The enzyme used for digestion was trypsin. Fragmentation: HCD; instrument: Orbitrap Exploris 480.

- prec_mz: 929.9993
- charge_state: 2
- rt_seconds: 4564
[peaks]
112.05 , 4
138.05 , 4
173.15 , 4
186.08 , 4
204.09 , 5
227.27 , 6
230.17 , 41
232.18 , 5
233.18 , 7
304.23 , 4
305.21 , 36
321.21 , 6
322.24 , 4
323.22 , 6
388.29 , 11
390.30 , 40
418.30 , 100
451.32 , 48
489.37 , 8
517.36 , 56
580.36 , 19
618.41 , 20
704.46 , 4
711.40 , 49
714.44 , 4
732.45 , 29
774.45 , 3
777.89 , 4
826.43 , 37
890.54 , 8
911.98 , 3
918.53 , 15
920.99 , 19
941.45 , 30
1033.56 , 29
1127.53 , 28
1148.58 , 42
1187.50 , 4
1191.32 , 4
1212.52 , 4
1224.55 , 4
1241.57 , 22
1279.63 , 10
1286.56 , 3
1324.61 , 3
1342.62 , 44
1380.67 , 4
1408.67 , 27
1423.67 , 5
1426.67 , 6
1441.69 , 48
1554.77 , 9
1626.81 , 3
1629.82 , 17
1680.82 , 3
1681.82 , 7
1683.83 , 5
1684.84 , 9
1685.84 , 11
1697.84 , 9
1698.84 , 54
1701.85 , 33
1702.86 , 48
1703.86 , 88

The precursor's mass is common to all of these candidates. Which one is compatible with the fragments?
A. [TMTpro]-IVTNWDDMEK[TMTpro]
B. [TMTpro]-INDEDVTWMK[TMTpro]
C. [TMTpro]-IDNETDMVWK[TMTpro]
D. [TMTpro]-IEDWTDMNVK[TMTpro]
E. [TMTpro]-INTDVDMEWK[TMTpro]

Choice A ([TMTpro]-IVTNWDDMEK[TMTpro]). Per candidate, the matched b and y ions number 18 for A, 4 for B, 4 for C, 4 for D and 4 for E.

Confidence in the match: 0.99
Peak identities:
y1 451.32
y2 580.36
y3 711.40
y4 826.43
y5 941.45
y6 1127.53
y7 1241.57
y8 1342.62
y9 1441.69
b1 418.30
b2 517.36
b3 618.41
b4 732.45
b5 918.53
b6 1033.56
b7 1148.58
b8 1279.63
b9 1408.67
y7-NH3 1224.55
y8-H2O 1324.61
y9-H2O 1423.67
b4-H2O 714.44
a1 390.30
a2 489.37
a4 704.46
a5 890.54
a9 1380.67
parent-H2O^2 920.99
intact tag 305.21